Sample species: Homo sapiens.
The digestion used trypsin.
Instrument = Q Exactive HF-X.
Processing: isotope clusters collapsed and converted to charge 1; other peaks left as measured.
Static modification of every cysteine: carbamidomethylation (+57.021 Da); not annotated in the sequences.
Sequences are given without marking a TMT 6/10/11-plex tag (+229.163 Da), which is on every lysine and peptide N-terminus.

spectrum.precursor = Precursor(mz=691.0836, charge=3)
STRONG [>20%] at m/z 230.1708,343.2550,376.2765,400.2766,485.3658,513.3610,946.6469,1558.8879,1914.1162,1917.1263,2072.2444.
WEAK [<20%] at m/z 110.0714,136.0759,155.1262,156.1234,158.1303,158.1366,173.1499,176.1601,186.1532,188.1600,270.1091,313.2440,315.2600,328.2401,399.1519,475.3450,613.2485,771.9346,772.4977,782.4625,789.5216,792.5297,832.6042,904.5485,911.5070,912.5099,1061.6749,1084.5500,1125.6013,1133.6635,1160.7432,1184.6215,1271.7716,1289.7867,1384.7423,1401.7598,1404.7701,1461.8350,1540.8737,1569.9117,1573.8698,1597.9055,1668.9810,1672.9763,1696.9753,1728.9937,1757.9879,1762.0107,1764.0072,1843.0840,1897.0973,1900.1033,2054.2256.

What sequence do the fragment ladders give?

The neutral mass of the precursor (m/z 691.0836, 3+) is 2070.229 Da.

y series from the C-terminal end, starting value H2O + H+ (19.018):
y1 376.2765: +357.2587 = K(+229.16)
y2 475.3450: +99.0685 = V
y3 832.6042: +357.2592 = K(+229.16)
y4 946.6469: +114.0427 = N
y5 1061.6749: +115.0280 = D
y6 1160.7432: +99.0683 = V
y7 1289.7867: +129.0435 = E
y9 1461.8350: +172.0483 = tentatively D + G, order unknown
y10 1558.8879: +97.0529 = P
y12 1728.9937: +170.1058 = tentatively A + V, or G + L/I, order unknown
Interval from the last y ion to the full peptide (MH+): 342.24 = L/I with the terminal +229.16

b ladder from the N-terminus, baseline proton = 1.007:
b1 343.2550: +342.2477 = L/I with the terminal +229.16
b2 400.2766: +57.0216 = G
b3 513.3610: +113.0844 = L/I
b? 782.4625: +269.1015 = an unassigned stretch
b? 911.5070: +129.0445 = E
b? 1125.6013: +214.0943 = tentatively D + V, order unknown

The steps fix LGLP(172.0483 Da)EVDNKVK, where a mass stands for residues that they leave open. Leu and Ile weigh the same, so both are written L.

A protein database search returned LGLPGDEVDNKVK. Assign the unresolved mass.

- GD: calculated 172.048, observed 172.0483
Its calculated mass is 2070.229 Da, and the precursor gives 2070.229.

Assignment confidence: 0.99
Fragment assignments: intact tag (230.1708) | internal PGD (270.1091) | a1 (315.2600) | b1 (343.2550) | y1 (376.2765) | internal PGDE (399.1519) | b2 (400.2766) | y2 (475.3450) | a3 (485.3658) | b3 (513.3610) | internal PGDEVD (613.2485) | b6 (782.4625) | y3 (832.6042) | b7 (911.5070) | y4 (946.6469) | y5 (1061.6749) | b9 (1125.6013) | y6 (1160.7432) | y7-H2O (1271.7716) | y7 (1289.7867) | y9 (1461.8350) | y10-H2O (1540.8737) | y10 (1558.8879) | y12 (1728.9937)